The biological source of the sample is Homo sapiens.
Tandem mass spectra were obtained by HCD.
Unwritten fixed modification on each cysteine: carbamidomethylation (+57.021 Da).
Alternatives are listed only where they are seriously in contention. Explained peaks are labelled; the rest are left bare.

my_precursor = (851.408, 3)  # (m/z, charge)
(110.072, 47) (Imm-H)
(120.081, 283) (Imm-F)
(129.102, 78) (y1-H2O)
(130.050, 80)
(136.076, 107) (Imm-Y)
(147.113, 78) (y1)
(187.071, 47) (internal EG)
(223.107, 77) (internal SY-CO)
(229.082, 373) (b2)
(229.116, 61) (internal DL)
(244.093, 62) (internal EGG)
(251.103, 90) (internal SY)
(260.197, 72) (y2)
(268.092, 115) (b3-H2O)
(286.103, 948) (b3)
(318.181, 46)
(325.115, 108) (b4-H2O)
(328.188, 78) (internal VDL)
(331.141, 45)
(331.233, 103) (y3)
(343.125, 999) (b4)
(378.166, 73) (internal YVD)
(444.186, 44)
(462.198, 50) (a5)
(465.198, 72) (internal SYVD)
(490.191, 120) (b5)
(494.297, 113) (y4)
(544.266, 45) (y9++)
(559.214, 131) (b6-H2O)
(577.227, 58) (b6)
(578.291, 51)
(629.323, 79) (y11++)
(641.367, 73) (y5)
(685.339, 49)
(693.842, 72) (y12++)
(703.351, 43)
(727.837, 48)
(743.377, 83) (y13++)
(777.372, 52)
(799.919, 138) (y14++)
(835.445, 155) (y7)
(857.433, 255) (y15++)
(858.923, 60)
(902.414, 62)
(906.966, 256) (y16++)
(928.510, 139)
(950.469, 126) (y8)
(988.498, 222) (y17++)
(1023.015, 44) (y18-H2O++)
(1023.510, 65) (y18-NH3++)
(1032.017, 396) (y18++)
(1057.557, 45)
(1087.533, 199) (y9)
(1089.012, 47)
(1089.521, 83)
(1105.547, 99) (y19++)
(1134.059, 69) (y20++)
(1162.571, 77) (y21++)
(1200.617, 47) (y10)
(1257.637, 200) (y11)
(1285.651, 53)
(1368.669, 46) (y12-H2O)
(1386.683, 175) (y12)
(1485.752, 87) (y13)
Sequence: [Acetyl]-GEGGFSYVDLVEGLHDGHFYALK
How sure: 99%
Formula: C118H166N28O36 | Calculated monoisotopic mass: 2551.2020 Da | Order not shown by the fragments: G1-E2, G17-H18